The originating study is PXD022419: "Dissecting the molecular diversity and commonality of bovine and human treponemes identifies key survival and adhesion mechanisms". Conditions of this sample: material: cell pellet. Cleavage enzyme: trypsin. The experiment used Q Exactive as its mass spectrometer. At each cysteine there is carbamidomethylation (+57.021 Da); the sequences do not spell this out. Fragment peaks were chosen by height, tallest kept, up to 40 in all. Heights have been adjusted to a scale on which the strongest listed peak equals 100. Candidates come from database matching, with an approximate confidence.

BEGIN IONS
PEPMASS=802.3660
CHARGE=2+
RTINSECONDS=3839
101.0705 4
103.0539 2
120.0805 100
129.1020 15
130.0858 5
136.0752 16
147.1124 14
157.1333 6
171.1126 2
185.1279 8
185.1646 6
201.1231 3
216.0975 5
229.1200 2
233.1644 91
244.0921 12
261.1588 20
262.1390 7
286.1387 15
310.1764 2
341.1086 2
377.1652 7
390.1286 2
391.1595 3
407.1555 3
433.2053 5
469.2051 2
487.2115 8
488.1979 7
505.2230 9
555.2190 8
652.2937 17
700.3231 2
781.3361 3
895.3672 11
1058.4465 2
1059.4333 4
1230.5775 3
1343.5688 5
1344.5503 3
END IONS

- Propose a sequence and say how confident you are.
  FIGDLYNEFQDDK, 0.99

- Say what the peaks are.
  y1+ (147.1124), y2+ (262.1390), y3+ (377.1652), y4+ (505.2230), y5+ (652.2937), y6+ (781.3361), y7+ (895.3672), y8+ (1058.4465), y11+ (1343.5688), b2+ (261.1588), b4+ (433.2053), y1-H2O+ (129.1020), y1-NH3+ (130.0858), y4-H2O+ (487.2115), y4-NH3+ (488.1979), a2+ (233.1644), internal IG (171.1126), internal NE-CO (216.0975), internal NE (244.0921), internal IGD (286.1387), internal NEF (391.1595), internal YNE (407.1555), Q immonium (101.0705), F immonium (120.0805), Y immonium (136.0752)

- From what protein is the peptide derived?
  Ribonucleoside-diphosphate reductase subunit beta (HMPREF9195_01054, A0AA87NQI8, Treponema medium), residues 163 to 175.